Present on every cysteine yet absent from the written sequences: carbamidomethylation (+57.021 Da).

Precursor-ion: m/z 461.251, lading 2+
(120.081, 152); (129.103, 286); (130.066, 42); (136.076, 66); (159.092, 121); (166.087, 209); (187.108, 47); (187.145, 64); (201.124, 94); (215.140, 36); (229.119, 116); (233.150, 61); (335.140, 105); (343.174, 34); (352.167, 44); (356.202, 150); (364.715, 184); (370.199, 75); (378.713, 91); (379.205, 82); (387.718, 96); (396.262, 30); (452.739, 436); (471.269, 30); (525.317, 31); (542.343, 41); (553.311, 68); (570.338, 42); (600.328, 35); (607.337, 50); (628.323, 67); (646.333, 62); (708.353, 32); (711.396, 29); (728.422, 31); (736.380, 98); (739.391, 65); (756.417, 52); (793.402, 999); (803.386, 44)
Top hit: KGERVWF
Confidence: 0.99
Molecular formula: C44H64N12O10
Bond coverage: 6 of 6
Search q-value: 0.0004
Source protein: Multimerin-2 (MMRN2, Q9H8L6)
Location: 918-924
Neutral mass: 920.487 Da
Peptide ends: one end was not made by the enzyme
Order not fixed by the main ion series: none
Peak labels: [(120.081, "imm. F"), (159.092, "imm. W"), (166.087, "y1"), (343.174, "internal GER"), (352.167, "y2"), (370.199, "b6-NH3(2+)"), (378.713, "b6(2+)"), (452.739, "precursor-NH3(2+)"), (471.269, "b4"), (542.343, "a5"), (553.311, "b5-NH3"), (570.338, "b5"), (607.337, "y4"), (728.422, "a6"), (736.380, "y5"), (739.391, "b6-NH3"), (756.417, "b6"), (793.402, "y6")]

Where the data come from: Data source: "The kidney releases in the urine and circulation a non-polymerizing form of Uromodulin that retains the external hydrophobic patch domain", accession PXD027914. The analysed material came from Homo sapiens. Conditions of this sample: method: Orbitrap Fusion Lumos, chymotrypsin digest, EThcD. Protein cleavage by chymotrypsin. Fragmented using HCD.